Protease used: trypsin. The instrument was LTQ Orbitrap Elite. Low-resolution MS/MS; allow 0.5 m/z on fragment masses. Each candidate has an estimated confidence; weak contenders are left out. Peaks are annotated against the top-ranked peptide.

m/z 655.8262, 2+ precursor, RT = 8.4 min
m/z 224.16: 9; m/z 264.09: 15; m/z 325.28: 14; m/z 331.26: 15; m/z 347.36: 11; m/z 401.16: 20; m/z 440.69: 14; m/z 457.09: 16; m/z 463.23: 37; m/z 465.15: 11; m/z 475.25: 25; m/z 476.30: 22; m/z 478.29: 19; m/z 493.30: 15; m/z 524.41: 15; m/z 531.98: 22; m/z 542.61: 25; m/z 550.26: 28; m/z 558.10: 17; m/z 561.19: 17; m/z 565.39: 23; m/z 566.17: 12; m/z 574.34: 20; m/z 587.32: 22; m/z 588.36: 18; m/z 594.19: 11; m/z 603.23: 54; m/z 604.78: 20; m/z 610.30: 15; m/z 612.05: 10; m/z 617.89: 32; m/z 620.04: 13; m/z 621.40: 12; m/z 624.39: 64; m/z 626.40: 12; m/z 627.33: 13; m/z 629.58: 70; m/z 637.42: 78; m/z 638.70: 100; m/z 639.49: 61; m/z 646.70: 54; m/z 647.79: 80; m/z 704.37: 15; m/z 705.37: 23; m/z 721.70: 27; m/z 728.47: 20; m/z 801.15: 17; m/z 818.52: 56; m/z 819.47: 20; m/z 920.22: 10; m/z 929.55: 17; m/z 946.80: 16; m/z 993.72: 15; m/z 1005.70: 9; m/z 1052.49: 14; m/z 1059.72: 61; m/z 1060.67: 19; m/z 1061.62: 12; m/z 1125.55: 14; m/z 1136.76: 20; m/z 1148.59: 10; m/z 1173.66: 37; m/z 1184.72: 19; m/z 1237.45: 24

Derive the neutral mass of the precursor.
Neutral mass = 2 × (m/z − 1.00728) = 1309.638 Da.

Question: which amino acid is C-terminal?
Lysine, written K.

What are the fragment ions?
818.52 → y7+
946.80 → y8+
1059.72 → y9+
1173.66 → y10+
493.30 → b4+
929.55 → y8-NH3+
347.36 → b3-H2O+
224.16 → a2+
475.25 → y4+ or b4-H2O+
704.37 → y6+ or b6-NH3+
646.70 → parent-H2O++
647.79 → parent-NH3++
1060.67 → y9+ iso1

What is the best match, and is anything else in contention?
HNLQNNDSQLK (prob. 99%)

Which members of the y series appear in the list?
y7, y8, y9 and y10.

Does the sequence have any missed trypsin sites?
None.

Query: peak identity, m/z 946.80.
Peak m/z 946.80 -> y8+: the last 8 residues (QNNDSQLK), charge 1+.